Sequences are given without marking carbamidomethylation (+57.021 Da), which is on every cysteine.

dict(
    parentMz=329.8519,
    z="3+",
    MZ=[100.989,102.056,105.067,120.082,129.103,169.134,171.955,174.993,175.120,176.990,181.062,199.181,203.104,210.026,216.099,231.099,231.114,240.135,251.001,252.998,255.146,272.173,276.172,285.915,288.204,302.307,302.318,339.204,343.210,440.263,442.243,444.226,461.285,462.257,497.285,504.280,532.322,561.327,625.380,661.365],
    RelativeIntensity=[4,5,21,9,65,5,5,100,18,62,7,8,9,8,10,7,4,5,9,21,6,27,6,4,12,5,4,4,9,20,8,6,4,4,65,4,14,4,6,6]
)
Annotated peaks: [(120.082, "Imm-F"), (175.120, "y1"), (216.099, "b2"), (255.146, "y2-NH3"), (272.173, "y2"), (343.210, "y3"), (440.263, "y4"), (442.243, "y8-NH3++"), (497.285, "y5"), (625.380, "y6")]
Best match: SQFKGPAPR (very strong)
Modified residues: none; Molecular formula: C44H70N14O12; Calculated mass: 986.5298 Da; Precursor error: +4.2 ppm; Intensity explained: 30%; Backbone bonds with an ion: 7 of 8; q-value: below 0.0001; Species: Bos taurus; Residues whose order the peaks leave open: S1-Q2

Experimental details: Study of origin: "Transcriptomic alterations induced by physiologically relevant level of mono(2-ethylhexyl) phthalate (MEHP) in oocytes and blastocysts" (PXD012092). The origin of the sample is Bos taurus. Digestion: trypsin. Mass spectrometer used: Q Exactive.